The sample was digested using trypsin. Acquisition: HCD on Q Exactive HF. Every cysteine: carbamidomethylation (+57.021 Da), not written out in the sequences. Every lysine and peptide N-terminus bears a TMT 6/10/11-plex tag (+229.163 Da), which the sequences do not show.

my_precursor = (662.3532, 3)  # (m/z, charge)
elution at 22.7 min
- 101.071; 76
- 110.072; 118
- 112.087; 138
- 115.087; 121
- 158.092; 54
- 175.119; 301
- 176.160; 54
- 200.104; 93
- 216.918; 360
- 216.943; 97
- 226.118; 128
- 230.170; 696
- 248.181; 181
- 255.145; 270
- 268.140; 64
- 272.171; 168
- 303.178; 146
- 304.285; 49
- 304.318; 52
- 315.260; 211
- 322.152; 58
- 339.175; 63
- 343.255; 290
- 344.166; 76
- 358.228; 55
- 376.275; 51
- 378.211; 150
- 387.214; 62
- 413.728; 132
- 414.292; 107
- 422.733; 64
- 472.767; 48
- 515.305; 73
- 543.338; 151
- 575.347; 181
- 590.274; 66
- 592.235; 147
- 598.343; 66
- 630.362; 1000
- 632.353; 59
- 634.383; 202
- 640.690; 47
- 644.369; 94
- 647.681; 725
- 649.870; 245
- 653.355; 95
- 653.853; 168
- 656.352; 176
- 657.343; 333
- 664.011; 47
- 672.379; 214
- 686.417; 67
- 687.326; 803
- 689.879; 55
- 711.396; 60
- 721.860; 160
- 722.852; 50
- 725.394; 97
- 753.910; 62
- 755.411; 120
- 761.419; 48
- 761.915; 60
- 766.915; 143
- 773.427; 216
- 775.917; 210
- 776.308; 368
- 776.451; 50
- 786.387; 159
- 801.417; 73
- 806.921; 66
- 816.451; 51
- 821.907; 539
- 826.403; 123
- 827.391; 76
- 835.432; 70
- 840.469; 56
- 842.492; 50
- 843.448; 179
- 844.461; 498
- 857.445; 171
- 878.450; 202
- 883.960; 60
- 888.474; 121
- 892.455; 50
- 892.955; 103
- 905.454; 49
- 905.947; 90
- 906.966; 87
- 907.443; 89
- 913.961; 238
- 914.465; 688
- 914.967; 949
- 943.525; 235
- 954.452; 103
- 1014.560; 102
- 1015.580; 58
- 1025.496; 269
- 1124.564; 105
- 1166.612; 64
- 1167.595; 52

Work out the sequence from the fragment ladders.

Precursor: m/z 662.3532; charge: 3+; neutral mass: 1984.038 Da.

The y ladder begins at 19.018 (water plus a proton) and is read from the C-terminus:
y1 175.119: +156.101 = R
y2 272.171: +97.052 = P
y(n) 590.274: +318.103 = an unassigned stretch
y(n) 687.326: +97.052 = P
Gap between the last y ion and the whole peptide (MH+): 1297.72 = an unassigned stretch

Beginning at a proton (1.007), read the b ions from the N-terminus:
b1 343.255: +342.248 = L/I with the terminal +229.16
b2 414.292: +71.037 = A
b3 543.338: +129.046 = E
b4 672.379: +129.041 = E
b5 773.427: +101.048 = T
b6 844.461: +71.034 = A
b7 943.525: +99.064 = V
b8 1014.560: +71.035 = A

b 1014.560 plus y 687.326 differs from the neutral mass plus two protons by 284.17 = tentatively Q + R, order unknown

Combined: LAEETAVA[284.17 Da]P[318.103 Da]PR. These steps give only the mass of each gap. L is written for L/I.

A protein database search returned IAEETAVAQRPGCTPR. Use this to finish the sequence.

284.17 Da is QR, whose residues add up to 284.160.
318.103 Da is GC(cam)T, whose residues add up to 318.100.
Whole peptide: calculated 1984.036 Da, measured 1984.038.

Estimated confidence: 99%
Peak annotations:
175.119  y1 +R
272.171  y2 +P
590.274  y5 +GCT
687.326  y6 +P
344.166  y6++
657.343  y12++
721.860  y13++ +E
786.387  y14++ +E
821.907  y15++ +A
343.255  b1 +I
414.292  b2 +A
543.338  b3 +E
672.379  b4 +E
773.427  b5 +T
844.461  b6 +A
943.525  b7 +V
1014.560  b8 +A
649.870  b10++ +QR
806.921  b13++ +PGC
857.445  b14++ +T
158.092  y1-NH3
255.145  y2-NH3
826.403  y7-NH3
954.452  y8-NH3
1025.496  y9-NH3
1124.564  y10-NH3
755.411  b5-H2O
689.879  b11-NH3++
315.260  a1
656.352  prec-H2O+++
101.071  immonium Q
112.087  immonium R-NH3
230.170  whole tag